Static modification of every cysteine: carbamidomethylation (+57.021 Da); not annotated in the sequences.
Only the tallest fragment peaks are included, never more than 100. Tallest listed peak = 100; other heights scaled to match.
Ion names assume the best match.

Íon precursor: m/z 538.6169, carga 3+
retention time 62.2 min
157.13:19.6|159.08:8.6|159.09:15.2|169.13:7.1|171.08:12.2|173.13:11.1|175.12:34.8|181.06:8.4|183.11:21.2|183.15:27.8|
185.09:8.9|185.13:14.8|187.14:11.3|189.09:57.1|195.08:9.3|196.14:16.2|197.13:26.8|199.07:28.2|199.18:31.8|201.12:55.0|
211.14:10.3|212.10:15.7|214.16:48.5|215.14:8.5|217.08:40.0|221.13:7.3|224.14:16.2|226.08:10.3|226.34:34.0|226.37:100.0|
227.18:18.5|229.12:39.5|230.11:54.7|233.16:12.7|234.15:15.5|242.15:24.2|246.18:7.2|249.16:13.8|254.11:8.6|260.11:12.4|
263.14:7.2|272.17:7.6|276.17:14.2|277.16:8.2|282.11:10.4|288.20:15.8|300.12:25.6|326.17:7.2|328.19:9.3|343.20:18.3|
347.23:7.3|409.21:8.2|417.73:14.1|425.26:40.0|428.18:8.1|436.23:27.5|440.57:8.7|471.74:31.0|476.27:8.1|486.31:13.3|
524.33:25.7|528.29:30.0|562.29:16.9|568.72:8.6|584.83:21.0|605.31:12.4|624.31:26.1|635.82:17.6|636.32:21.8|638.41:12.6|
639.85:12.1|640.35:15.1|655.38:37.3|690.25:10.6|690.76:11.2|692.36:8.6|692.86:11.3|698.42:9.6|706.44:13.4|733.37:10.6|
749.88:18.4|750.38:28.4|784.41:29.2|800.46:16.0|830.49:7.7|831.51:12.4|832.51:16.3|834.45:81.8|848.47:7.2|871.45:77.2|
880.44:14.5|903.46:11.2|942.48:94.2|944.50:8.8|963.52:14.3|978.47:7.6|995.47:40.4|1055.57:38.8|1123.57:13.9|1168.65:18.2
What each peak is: y1 (175.12), a2 (189.09), b2-H2O (199.07), b2 (217.08), y2 (288.20), b3-H2O (300.12), y5++ (328.19), TQL internal (343.20), y3 (425.26), b4-H2O (428.18), y7++ (436.23), y8++ (471.74), y4 (524.33), y9++ (528.29), y10++ (584.83), y11-H2O++ (639.85), y11-NH3++ (640.35), y5 (655.38), y6 (784.41), y7 (871.45), y8 (942.48), y9 (1055.57), y10 (1168.65)
Sequence: DTTQLLASEMVHLR
Confidence in the match: firm
Competing matches: nothing close
Elemental formula: C68H116N20O23S; Mass error: +2.8 ppm; Matched intensity: 35%; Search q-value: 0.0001; Protein: Calmodulin-regulated spectrin-associated protein 2 (CAMSAP2, Q08AD1); Species: Homo sapiens; Precursor neutral mass: 1612.829 Da

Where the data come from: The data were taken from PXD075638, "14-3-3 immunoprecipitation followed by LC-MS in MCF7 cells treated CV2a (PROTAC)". The biological material was derived from Homo sapiens. Recorded for this sample: strain: MCF7; material: cells; extract: pan-14-3-3 immunoprecipitation. Proteins were proteolysed with trypsin. How were the spectra acquired? On Orbitrap Exploris 480, using HCD.